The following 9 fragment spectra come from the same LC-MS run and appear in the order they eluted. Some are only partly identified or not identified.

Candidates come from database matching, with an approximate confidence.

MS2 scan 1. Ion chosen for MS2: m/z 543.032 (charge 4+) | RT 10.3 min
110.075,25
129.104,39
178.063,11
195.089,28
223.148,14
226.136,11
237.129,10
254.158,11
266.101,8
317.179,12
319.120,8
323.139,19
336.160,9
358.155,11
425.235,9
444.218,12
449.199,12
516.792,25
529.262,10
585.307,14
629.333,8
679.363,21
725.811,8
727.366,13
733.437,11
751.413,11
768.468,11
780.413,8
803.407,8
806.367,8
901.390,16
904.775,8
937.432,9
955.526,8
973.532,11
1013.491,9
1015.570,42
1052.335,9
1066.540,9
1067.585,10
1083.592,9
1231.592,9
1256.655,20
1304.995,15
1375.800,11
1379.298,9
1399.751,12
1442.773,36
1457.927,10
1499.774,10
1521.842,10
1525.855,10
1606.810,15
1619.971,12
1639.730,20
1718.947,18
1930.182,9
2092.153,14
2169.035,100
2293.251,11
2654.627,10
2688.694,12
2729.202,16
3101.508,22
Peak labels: 516.79 is y9²⁺ | 585.31 is y10²⁺ +H | 1256.66 is y11 +S | 1442.77 is y12 +W | 803.41 is y13²⁺ +Y | 1718.95 is y14 +L | 195.09 is b2 +GH | 323.14 is b3 +Q | 727.37 is b6 +QLY | 1015.57 is y9-NH3 | 110.08 is Imm-H
Likeliest peptide: GHQQLYWSHPRKFGQGSR
Estimated probability: 90%
Intensity explained: 26%
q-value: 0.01
Order not shown by the fragments: G1-H2, P10-R18

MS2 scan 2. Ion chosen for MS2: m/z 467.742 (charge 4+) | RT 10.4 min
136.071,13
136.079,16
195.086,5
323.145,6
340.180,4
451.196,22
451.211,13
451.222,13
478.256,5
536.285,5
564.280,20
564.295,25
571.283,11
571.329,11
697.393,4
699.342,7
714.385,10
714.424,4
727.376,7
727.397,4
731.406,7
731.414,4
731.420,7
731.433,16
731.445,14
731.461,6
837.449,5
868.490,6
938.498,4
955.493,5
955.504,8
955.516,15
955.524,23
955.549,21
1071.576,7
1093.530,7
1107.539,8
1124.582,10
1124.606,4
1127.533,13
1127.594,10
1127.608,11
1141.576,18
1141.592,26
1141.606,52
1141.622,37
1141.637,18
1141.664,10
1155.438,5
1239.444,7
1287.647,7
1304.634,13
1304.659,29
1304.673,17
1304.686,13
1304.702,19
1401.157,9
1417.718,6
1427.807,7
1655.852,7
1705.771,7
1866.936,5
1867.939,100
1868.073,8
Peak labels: 731.43 is y6 | 868.49 is y7 +H | 955.52 is y8 +S | 478.26 is y8²⁺ | 1141.61 is y9 +W | 571.28 is y9²⁺ | 1304.66 is y10 +Y | 1417.72 is y11 +L | 837.45 is y13²⁺ +QQ | 195.09 is b2 +GH | 323.15 is b3 +Q | 451.21 is b4 +Q | 564.30 is b5 +L | 727.38 is b6 +Y | 714.42 is y6-NH3 | 938.50 is y8-NH3 | 1124.58 is y9-NH3 | 1287.65 is y10-NH3 | 1655.85 is y13-H2O | 1705.77 is b14-NH3 | 1867.94 is prec
Likeliest peptide: GHQQLYWSHPRKFGQ-[Amidated]
Estimated probability: 99%
Intensity explained: 42%
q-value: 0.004
Order not shown by the fragments: G1-H2, P10-Q15

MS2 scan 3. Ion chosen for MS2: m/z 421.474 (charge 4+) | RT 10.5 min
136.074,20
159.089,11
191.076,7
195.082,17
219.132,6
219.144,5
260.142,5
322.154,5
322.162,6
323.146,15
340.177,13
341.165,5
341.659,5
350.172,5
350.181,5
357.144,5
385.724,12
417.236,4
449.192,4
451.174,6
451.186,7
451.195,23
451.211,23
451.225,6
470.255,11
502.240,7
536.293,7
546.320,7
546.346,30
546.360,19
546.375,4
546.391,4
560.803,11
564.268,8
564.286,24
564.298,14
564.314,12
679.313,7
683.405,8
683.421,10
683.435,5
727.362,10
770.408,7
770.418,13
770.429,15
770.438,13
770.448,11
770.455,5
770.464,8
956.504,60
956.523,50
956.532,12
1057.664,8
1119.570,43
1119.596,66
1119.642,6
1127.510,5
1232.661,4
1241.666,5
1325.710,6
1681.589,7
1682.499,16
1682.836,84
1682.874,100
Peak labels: 546.35 is y4 | 683.41 is y5 +H | 770.44 is y6 +S | 385.72 is y6²⁺ | 956.52 is y7 +W | 1119.60 is y8 +Y | 1232.66 is y9 +L | 195.08 is b2 +GH | 323.15 is b3 +Q | 451.21 is b4 +Q | 564.29 is b5 +L | 727.36 is b6 +Y | 470.26 is y7-NH3²⁺ | 536.29 is a5 | 1682.87 is prec | 322.15 is int(SHP) | 136.07 is Imm-Y | 159.09 is Imm-W
Likeliest peptide: GHQQLYWSHPRKF-[Amidated]
Estimated probability: 99%
Intensity explained: 44%
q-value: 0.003
Order not shown by the fragments: G1-H2, P10-F13

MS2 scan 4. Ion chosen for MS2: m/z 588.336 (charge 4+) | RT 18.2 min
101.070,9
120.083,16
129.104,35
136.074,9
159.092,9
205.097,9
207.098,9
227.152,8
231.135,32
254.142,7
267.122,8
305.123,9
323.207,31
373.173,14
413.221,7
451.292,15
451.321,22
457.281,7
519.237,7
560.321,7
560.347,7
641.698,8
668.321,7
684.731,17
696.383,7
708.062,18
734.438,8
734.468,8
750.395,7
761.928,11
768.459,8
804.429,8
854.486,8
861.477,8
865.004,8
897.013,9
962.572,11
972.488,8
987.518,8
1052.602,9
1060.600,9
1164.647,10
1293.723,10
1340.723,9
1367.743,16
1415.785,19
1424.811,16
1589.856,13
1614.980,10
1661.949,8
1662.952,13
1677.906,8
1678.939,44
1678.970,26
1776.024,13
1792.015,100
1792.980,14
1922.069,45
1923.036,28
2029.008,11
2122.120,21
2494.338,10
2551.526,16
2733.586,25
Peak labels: 323.21 is b3 +KPP | 451.29 is b4 +K | 734.47 is b7 +PVS | 1367.74 is b12 | 1678.94 is b15 +TPL | 560.32 is b15³⁺ | 1792.02 is b16 +L | 1923.04 is b17 +M | 641.70 is b17³⁺ | 2122.12 is b19 +QA | 708.06 is b19³⁺ | 768.46 is y7-NH3 | 1661.95 is b15-NH3 | 1052.60 is b19-H2O²⁺ | 101.07 is Imm-Q | 1662.95 is b15-NH3 isotope
Likeliest peptide: KPPKPVSKM[Oxidation]RMATPLLMQALP
Estimated probability: 40%
Competing matches: KPPKPVSKMRM[Oxidation]ATPLLMQALP, 25%; KPPKPVSKMRMATPLLM[Oxidation]QALP, 25%
The doubt is over which residue is modified.

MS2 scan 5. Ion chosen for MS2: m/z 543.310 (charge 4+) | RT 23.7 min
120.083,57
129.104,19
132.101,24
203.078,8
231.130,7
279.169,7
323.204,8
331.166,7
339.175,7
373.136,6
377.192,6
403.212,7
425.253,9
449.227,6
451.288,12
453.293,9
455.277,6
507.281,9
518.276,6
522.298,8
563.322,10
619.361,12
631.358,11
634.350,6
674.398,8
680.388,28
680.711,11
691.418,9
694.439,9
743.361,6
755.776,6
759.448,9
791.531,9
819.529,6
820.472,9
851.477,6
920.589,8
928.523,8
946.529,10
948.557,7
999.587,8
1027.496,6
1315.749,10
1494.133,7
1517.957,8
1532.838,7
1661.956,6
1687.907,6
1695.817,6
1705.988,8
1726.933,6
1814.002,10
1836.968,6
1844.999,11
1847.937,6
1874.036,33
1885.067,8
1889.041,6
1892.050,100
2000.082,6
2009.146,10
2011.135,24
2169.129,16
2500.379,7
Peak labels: 132.10 is y1 +I | 279.17 is y2 +F | 1874.04 is y17 | 453.29 is b4 | 819.53 is b8 | 948.56 is b9 +E | 759.45 is b14²⁺ | 1705.99 is b16 +ST | 1892.05 is b18 +EG | 946.53 is b18²⁺ | 631.36 is b18³⁺ | 680.39 is b19³⁺ +F | 928.52 is y17-H2O²⁺ | 791.53 is a8 | 120.08 is Imm-F | 680.71 is b19³⁺ isotope
Likeliest peptide: KPARPVGIEKSLQLSTEGFI
Estimated probability: 90%
Intensity explained: 46%
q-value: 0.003
Order not shown by the fragments: K1-A3, P5-I8, K10-L14, S15-T16, E17-G18

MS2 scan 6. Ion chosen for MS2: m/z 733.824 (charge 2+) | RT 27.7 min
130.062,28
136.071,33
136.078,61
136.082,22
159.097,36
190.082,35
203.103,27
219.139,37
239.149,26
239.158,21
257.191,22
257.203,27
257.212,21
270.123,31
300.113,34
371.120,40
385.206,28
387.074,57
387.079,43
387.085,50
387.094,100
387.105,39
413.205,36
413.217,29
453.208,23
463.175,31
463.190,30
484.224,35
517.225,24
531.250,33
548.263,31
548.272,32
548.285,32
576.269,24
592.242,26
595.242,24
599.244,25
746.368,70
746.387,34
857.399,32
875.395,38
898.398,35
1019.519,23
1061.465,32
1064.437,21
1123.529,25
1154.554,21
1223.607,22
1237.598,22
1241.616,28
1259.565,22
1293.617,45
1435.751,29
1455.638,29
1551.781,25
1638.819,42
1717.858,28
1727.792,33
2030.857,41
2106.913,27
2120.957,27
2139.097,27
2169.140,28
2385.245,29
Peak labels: 190.08 is y2 +NG | 592.24 is y5 +WES | 463.18 is b4 | 576.27 is b5 +I | 746.37 is b7 +AV | 875.40 is b8 +E | 1061.47 is b9 +W | 857.40 is b8-H2O | 1259.57 is b11-H2O | 548.27 is a5 | 136.08 is Imm-Y
Likeliest peptide: YPSDIAVEWESNG
Estimated probability: 99%
Intensity explained: 19%
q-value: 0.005
Order not shown by the fragments: Y1-D4, A6-V7, E10-S11, N12-G13

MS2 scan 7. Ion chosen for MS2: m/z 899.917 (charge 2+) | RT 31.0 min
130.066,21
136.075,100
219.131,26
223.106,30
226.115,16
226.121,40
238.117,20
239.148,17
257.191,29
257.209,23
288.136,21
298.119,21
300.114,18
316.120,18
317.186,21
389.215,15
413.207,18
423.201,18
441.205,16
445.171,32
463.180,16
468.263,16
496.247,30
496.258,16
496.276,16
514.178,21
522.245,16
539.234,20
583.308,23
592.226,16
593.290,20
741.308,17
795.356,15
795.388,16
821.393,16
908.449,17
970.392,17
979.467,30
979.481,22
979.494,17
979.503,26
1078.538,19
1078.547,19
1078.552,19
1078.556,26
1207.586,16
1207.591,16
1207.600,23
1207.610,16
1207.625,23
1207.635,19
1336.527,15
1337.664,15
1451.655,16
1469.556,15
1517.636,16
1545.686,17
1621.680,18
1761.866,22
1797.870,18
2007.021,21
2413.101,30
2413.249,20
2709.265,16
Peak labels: 592.23 is y5 | 496.26 is b4 | 593.29 is b5 +P | 795.36 is b7 +SD | 908.45 is b8 +I | 979.49 is b9 +A | 1078.56 is b10 +V | 1207.60 is b11 +E | 468.26 is a4 | 136.08 is Imm-Y
Likeliest peptide: KGFYPSDIAVEWESNG
Estimated probability: 90%
Intensity explained: 20%
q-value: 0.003
Order not shown by the fragments: K1-Y4, S6-D7, W12-G16

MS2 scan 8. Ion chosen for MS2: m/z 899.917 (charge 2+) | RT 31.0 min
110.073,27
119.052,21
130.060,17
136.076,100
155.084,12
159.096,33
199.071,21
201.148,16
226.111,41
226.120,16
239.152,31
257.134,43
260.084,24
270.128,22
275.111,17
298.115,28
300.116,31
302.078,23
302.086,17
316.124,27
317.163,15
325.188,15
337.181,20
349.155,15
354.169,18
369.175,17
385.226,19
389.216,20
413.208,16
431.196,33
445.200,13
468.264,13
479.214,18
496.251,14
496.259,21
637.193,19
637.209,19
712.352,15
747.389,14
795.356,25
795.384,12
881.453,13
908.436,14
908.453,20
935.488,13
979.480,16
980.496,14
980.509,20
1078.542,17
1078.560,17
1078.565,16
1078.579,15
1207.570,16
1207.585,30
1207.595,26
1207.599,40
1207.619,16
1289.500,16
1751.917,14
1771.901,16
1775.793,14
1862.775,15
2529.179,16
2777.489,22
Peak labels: 496.26 is b4 | 795.36 is b7 +PSD | 908.45 is b8 +I | 979.48 is b9 +A | 1078.56 is b10 +V | 1207.60 is b11 +E | 260.08 is y3-NH3 | 468.26 is a4 | 300.12 is int(PSD) | 413.21 is int(PSDI) | 136.08 is Imm-Y | 980.50 is b9 isotope
Likeliest peptide: KGFYPSDIAVEWESNG
Estimated probability: 90%
Intensity explained: 25%
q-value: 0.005
Order not shown by the fragments: K1-Y4, P5-D7, W12-G16

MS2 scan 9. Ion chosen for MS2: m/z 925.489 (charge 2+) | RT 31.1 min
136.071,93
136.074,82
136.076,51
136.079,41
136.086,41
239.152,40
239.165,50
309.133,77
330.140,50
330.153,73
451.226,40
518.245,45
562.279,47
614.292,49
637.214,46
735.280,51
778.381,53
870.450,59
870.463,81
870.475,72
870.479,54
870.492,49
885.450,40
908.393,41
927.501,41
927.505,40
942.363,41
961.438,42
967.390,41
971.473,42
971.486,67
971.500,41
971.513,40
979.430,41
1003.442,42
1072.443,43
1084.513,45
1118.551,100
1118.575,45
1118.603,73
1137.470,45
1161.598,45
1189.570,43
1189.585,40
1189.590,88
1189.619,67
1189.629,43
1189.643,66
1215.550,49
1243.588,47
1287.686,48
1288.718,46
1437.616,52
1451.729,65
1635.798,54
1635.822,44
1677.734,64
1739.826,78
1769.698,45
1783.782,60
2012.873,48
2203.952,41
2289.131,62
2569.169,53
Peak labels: 870.46 is y8 | 971.51 is y9 +T | 1118.58 is y10 +F | 1189.62 is y11 +A | 1288.72 is y12 +V | 1451.73 is y13 +Y | 1635.82 is y15 +PS | 562.28 is b5 | 136.08 is Imm-Y
Likeliest peptide: ITPSYVAFTPEGERLIG
Estimated probability: 90%
Intensity explained: 14%
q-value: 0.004
Order not shown by the fragments: I1-T2, P3-S4, P10-G17

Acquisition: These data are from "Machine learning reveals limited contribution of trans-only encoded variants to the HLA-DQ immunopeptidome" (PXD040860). The sample is from Homo sapiens. The sample: run type: fraction series; strain: IHW09031; material: HLA-homozygous B lymphoblastoid cells; medium: RPMI with 15% fetal bovine serum and sodium pyruvate; extract: HLA-DQ-bound peptides (SPVL3 antibody affinity eluate); fraction: RP-HPLC fraction 24. Digestion protocol: none (no protease). The measurements were made on TripleTOF 5600.